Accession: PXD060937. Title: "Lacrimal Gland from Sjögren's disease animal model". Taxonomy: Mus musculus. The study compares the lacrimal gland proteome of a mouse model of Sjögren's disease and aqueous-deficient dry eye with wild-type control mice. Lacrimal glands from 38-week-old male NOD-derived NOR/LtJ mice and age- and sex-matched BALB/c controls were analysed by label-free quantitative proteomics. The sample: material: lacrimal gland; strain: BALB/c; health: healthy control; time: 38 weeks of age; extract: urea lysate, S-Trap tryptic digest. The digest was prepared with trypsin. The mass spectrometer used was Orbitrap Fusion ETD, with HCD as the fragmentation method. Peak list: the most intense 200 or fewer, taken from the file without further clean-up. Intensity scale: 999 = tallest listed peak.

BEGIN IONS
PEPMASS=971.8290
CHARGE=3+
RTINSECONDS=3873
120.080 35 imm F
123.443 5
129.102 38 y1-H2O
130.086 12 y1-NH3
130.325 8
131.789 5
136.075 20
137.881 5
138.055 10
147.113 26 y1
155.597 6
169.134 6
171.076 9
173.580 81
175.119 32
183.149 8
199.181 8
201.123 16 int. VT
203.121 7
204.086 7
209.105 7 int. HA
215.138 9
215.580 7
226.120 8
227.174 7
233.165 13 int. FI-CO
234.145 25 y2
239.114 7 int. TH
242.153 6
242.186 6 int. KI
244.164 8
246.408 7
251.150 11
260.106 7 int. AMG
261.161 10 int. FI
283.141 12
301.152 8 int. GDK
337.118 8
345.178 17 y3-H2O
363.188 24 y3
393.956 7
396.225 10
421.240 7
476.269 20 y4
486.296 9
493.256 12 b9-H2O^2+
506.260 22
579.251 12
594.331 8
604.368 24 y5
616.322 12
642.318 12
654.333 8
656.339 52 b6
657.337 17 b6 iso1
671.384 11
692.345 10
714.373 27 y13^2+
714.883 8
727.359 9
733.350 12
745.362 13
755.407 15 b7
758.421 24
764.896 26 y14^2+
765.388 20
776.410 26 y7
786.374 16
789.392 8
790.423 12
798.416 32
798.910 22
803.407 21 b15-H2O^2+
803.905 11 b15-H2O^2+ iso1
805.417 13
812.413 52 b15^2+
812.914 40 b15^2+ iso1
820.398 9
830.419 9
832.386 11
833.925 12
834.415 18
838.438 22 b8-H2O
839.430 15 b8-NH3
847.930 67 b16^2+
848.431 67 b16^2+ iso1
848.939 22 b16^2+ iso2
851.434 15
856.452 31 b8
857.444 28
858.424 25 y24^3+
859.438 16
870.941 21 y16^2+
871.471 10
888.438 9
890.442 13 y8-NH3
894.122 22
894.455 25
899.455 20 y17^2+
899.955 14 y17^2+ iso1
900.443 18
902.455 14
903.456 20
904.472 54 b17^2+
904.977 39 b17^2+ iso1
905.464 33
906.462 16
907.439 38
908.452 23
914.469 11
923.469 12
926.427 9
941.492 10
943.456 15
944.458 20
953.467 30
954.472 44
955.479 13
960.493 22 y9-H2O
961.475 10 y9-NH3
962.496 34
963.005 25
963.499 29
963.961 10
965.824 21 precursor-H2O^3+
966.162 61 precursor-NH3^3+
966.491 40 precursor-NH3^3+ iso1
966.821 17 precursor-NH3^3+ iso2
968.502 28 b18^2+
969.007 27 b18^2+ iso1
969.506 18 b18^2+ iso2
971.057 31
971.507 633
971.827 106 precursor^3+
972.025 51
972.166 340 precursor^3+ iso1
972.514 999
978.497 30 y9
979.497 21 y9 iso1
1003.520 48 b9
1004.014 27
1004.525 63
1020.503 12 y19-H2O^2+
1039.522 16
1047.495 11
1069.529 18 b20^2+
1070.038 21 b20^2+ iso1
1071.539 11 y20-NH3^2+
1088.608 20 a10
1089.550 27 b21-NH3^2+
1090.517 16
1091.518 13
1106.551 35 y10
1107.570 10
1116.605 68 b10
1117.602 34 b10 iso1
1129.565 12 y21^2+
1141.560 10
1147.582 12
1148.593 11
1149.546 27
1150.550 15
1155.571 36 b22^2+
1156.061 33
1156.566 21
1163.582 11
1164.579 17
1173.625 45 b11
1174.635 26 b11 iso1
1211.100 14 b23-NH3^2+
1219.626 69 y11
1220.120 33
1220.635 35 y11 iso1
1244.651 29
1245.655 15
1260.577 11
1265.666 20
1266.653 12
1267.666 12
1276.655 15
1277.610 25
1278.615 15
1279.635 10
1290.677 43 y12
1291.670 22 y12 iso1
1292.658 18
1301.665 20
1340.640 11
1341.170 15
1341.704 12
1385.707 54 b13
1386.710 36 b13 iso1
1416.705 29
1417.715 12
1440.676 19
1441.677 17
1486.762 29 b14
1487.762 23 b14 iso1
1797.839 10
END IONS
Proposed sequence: RLAAEDVTFIGPDTHAIQAMGDKIESK
Confidence in the match: 0.99
Molecular formula: C126H205N35O42S; Calculated monoisotopic mass: 2912.4702 Da; Precursor mass error: -1.7 ppm; Bonds covered: 19 of 26; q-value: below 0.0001; From protein: Propionyl-CoA carboxylase alpha chain, mitochondrial (Pcca, Q91ZA3); Position in protein: 151-177; Organism: Mus musculus; Precursor neutral mass: 2912.465 Da